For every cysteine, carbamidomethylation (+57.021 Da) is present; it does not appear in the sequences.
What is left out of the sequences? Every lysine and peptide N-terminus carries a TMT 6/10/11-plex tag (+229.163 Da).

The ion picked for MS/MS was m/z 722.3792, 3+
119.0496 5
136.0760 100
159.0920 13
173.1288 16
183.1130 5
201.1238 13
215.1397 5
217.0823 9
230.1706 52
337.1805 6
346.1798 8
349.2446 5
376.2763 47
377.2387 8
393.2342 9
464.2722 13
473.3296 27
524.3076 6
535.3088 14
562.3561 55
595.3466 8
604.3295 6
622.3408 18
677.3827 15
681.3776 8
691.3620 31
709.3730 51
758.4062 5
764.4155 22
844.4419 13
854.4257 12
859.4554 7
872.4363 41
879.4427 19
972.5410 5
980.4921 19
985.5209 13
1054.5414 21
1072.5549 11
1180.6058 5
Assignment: YAASSYLSLTDSDWK - 99%
Modifications: only the fixed ones
Elemental formula: C93[13C]8H151N19[15N]2O31
Calculated mass: 2164.1094 Da
Precursor mass error: +2.9 ppm
Intensity explained: 88%
Precursor neutral mass: 2164.116 Da
Order not shown by the fragments: none
Ion assignments:
119.0496 5 unassigned
136.0760 100 imm. Y
159.0920 13 imm. W
173.1288 16 internal-LS-CO
183.1130 5 internal-LS-H2O
201.1238 13 internal-LS
215.1397 5 internal-LT
217.0823 9 internal-TD
230.1706 52 cleaved tag
337.1805 6 unassigned
346.1798 8 unassigned
349.2446 5 unassigned
376.2763 47 y1
377.2387 8 unassigned
393.2342 9 b1
464.2722 13 b2
473.3296 27 unassigned
524.3076 6 unassigned
535.3088 14 b3
562.3561 55 y2
595.3466 8 unassigned
604.3295 6 b4-H2O
622.3408 18 b4
677.3827 15 y3
681.3776 8 a5
691.3620 31 b5-H2O
709.3730 51 b5
758.4062 5 unassigned
764.4155 22 y4
844.4419 13 a6
854.4257 12 b6-H2O
859.4554 7 unassigned
872.4363 41 b6
879.4427 19 y5
972.5410 5 unassigned
980.4921 19 y6
985.5209 13 b7
1054.5414 21 b8-H2O
1072.5549 11 b8
1180.6058 5 y8
Probably co-isolated: FFAYTLPK, 2+, precursor 722.94. Ions: y2 473.3296, b2 524.3076, b3 595.3466, b4 758.4062, b5 859.4554, b6 972.5410

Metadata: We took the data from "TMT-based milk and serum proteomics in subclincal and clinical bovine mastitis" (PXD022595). The sample derives from Bos taurus. The sample: material: serum. The proteins underwent trypsin digestion. Measured on Q Exactive.